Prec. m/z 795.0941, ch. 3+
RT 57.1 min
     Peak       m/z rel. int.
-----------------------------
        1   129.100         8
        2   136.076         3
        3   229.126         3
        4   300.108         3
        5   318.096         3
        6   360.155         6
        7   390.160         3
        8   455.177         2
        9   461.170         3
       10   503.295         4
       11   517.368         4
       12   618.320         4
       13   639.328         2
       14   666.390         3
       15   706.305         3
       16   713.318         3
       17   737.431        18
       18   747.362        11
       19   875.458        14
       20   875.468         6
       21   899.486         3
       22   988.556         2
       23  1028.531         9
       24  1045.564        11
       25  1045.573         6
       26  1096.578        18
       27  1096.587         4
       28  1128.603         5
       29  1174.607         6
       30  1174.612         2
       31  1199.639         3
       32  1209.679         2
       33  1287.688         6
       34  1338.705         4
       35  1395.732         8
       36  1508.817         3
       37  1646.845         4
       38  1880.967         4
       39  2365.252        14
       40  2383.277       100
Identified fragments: 503.295 [y(4)] | 618.320 [y(5) +D] | 747.362 [y(6) +E] | 875.458 [y(7) +K] | 1045.564 [y(9) +GI] | 1174.607 [y(10) +E] | 1287.688 [y(11) +L] | 1646.845 [y(14) +PFD] | 666.390 [b(6)] | 737.431 [b(7) +A] | 1096.578 [b(10) +PFD] | 1338.705 [b(12) +LE] | 1395.732 [b(13) +G] | 1508.817 [b(14) +I] | 1880.967 [b(17) +KED] | 1028.531 [y(9)-NH3] | 2383.277 [p] | 360.155 [int(PFD)]
Peptide call: RPGLELAPFDLEGIKEDLTNR
Chance of being right: 99%
Mods: none
Calculated mass: 2382.2543 Da
Precursor mass error: +2.6 ppm
Share of listed intensity explained: 72%
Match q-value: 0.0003
Measured neutral mass: 2382.260 Da

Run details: Proteins were digested with trypsin.